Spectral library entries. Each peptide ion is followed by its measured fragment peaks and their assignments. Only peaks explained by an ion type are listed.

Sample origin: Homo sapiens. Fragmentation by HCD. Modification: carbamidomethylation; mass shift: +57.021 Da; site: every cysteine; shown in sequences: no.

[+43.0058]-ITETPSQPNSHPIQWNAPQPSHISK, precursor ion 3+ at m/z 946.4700
203.102 (145) [int. TE-CO] 213.086 (189) [int. TE-H2O]
226.118 (109) [int. QP] 231.097 (487) [int. TE]
240.134 (428) [b2-H2O] 258.144 (259) [b2]
295.139 (171) [int. PSQ-H2O] 313.150 (190) [int. PSQ]
314.135 (136) [int. TET-H2O] 332.144 (447) [int. TET]
369.176 (585) [b3-H2O] 387.186 (326) [b3]
435.232 (102) [int. SHPI] 436.193 (112) [int. PNSH]
447.248 (57) [y8^2] 447.748 (61) [y8^2 iso1]
470.226 (53) [b4-H2O] 488.231 (191) [b4]
668.370 (494) [y6] 801.925 (99) [y14^2]
893.483 (623) [y8] 964.529 (188) [y9]
1010.496 (63) [y18-H2O^2] 1010.989 (309) [y18-NH3^2]
1019.514 (593) [y18^2] 1020.016 (825) [y18^2 iso1]
1078.559 (168) [y10] 1166.586 (56) [y21-H2O^2]
1167.074 (347) [y21-NH3^2] 1175.590 (999) [y21^2]
1217.590 (48) [y22-NH3^2] 1226.104 (232) [y22^2]
1264.642 (176) [y11] 1282.129 (57) [y23-NH3^2]
1290.612 (60) [y23^2] 1341.163 (118) [y24^2]
1392.697 (110) [y12] 1602.840 (508) [y14]
Chance of being right: 0.99